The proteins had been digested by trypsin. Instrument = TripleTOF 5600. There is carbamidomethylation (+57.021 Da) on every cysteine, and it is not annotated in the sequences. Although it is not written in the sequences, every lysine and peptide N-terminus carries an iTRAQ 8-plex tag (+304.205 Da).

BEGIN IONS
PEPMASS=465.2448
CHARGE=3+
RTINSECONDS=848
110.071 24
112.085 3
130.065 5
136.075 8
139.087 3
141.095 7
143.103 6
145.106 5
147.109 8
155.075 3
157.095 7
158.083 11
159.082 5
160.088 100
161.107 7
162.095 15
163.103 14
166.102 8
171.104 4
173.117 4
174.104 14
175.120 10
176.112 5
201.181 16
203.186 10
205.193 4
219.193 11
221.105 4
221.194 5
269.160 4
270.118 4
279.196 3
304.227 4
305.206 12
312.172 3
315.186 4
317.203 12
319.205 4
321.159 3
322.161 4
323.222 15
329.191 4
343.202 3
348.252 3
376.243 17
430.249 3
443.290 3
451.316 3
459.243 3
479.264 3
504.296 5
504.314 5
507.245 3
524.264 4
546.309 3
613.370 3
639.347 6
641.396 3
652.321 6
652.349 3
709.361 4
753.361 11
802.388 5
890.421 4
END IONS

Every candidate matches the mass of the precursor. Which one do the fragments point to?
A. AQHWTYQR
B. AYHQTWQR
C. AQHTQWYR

The answer is C, AQHTQWYR. Compare the matched b and y ions: 5 for A, 2 for B and 7 for C.

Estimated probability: 99%
Ions assigned: 175.120 is y1, 524.264 is y3, 652.321 is y4, 753.361 is y5, 890.421 is y6, 376.243 is b1, 504.314 is b2, 321.159 is y2-17, 348.252 is a1, 613.370 is a3, 459.243 is precursor-18^3, 110.071 is imm(H), 136.075 is imm(Y)